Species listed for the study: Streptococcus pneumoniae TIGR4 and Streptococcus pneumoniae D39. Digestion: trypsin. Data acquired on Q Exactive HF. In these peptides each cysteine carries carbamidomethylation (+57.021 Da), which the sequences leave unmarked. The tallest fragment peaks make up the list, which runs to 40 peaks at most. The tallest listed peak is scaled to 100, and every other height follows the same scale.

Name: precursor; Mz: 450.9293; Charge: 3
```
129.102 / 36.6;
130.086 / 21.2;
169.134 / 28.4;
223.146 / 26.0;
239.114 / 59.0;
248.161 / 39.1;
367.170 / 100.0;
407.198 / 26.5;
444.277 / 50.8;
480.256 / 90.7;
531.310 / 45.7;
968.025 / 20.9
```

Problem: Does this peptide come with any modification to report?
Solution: No reportable modification.

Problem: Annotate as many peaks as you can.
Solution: 129.102 = y1-H2O+, 130.086 = y1-NH3+, 239.114 = b2+, 248.161 = y2+, 367.170 = b3+, 444.277 = y4+, 480.256 = b4+, 531.310 = y5+

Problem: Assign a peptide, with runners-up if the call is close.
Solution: THQLVQLSPVTK
Confidence: 0.99
Could also be: none in contention

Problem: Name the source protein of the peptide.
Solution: Exodeoxyribonuclease 7 large subunit (xseA, Q04KB0, Streptococcus pneumoniae), residues 342 to 353.